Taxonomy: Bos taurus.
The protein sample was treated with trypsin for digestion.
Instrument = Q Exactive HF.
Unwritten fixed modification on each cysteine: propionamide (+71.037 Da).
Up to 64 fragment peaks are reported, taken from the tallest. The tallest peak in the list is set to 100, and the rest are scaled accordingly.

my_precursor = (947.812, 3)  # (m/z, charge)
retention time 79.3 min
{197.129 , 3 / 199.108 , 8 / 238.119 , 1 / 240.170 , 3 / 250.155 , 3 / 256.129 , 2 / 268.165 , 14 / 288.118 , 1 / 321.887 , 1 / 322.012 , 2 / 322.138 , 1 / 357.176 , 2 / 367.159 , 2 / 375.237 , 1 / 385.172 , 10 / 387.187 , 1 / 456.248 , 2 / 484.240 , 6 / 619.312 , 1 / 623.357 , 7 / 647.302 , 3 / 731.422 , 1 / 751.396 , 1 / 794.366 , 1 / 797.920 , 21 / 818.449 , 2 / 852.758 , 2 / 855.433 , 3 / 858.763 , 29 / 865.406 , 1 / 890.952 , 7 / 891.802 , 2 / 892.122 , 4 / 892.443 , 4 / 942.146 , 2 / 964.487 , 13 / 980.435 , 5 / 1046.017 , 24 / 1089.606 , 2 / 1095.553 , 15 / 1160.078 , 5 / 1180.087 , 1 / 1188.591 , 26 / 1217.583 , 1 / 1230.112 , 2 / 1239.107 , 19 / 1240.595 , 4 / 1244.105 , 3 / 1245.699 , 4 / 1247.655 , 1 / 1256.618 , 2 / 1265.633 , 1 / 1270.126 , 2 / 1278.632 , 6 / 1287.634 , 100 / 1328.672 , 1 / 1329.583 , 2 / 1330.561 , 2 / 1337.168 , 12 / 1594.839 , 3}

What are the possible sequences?
APVPTGEVYFADSFDRGTLSGWILSR
Reliability: almost certain, 99%

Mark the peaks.
y(23)(2+) at 1287.634 | y(23)(3+) at 858.763 | y(21)(2+) at 1188.591 | y(18)(2+) at 1046.017 | y(14)(2+) at 797.920 | y(22)(2+) at 1239.107 | y(19)(2+) at 1095.553 | b(3) at 268.165 | y(17)(2+) at 964.487 | y(24)(2+) at 1337.168 | int. PTGE at 385.172 | int. PT at 199.108 | y(11)(2+) at 623.357 | y(16)(2+) at 890.952 | int. PTGEV at 484.240 | y(23)-18(2+) at 1278.632 | y(20)(2+) at 1160.078 | y(11) at 1245.699 | a(3) at 240.170 | y(15)(2+) at 855.433 | y(14) at 1594.839 | b(3)-18 at 250.155 | int. PV at 197.129 | int. PTGEVY at 647.302 | y(10) at 1089.606 | y(7) at 818.449 | int. PTG at 256.129 | y(22)-18(2+) at 1230.112 | int. PTG-18 at 238.119 | y(3) at 375.237 | int. TGE at 288.118 | int. TGEV at 387.187 | y(6) at 731.422 | b(8) at 751.396